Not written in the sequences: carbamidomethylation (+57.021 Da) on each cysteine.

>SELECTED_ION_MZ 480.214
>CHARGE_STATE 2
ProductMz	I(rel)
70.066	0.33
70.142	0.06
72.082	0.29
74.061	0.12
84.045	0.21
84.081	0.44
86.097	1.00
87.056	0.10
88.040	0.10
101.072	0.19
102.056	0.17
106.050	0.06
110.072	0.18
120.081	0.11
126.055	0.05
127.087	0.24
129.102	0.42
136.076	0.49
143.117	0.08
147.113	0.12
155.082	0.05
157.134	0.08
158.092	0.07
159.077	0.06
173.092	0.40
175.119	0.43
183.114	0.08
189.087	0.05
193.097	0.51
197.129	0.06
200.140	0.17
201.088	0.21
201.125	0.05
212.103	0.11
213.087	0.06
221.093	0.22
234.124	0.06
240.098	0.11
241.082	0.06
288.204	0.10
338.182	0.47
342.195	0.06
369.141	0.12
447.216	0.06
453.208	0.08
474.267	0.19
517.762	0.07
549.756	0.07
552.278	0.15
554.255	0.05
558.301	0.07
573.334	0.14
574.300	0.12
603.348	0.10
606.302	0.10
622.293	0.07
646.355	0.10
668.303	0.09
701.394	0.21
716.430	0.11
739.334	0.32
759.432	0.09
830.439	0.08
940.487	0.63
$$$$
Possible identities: {"GYANTDYR": "99%"}
Monoisotopic mass: 958.4145 Da; Backbone bonds with an ion: 6 of 7; Source protein: Beta-hexosaminidase (nagZ, Q9HZK0); Location: 306-313; Taxon: Pseudomonas aeruginosa; Precursor neutral mass: 958.413 Da
Peak identities:
74.061  imm. T
87.056  imm. N
88.040  imm. D
136.076  imm. Y
158.092  y1-17
175.119  y1
193.097  a2
221.093  b2
338.182  y2
453.208  y3
554.255  y4
668.303  y5
739.334  y6

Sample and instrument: Derived from Pseudomonas aeruginosa BWHPSA046. Lysate (1 mg/mL) incubated with CyC32yne 200 µM or DMSO overnight; click reaction with desthiobiotin-PEG3-azide; acetone precipitation; streptavidin enrichment; in-gel trypsin digestion; nanoLC-MS/MS on Q Exactive Plus (HCD). Experimental condition: strain: PAO1; material: total cell lysate; extract: streptavidin enrichment of desthiobiotin-clicked proteins. enzyme=trypsin. Mass spectrometer: Q Exactive Plus. Note that fragments of known charge are reported as if singly charged.